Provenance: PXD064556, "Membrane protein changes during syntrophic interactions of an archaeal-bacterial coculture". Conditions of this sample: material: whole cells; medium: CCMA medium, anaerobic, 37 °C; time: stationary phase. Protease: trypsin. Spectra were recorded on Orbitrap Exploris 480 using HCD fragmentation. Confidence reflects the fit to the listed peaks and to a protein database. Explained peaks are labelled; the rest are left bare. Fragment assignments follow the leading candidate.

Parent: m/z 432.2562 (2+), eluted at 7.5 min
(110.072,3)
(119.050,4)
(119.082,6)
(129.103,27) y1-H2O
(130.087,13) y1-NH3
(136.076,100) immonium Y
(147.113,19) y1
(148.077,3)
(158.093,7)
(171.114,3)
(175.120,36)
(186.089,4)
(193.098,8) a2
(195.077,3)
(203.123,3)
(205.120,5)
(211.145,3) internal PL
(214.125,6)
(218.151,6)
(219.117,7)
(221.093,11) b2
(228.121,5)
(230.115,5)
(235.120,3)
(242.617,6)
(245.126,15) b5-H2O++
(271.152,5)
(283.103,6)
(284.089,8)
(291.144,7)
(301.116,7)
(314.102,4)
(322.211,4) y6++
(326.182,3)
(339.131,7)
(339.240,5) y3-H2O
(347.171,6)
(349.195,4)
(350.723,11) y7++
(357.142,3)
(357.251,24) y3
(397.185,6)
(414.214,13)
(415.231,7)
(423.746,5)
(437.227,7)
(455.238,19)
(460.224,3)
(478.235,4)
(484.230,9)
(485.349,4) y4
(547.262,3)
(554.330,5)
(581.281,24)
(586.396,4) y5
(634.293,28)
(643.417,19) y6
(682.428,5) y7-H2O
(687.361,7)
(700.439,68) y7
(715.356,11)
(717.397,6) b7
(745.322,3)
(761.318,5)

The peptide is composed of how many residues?
8 residues.

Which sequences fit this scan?
YGGTKPLK - 99%
Probably co-isolated: RNPSPYPHGDR (3+, m/z 432.55): y1 175.120, b2 271.152, y3 347.171, b4 455.238, y4 484.230, y5 581.281, b6 715.356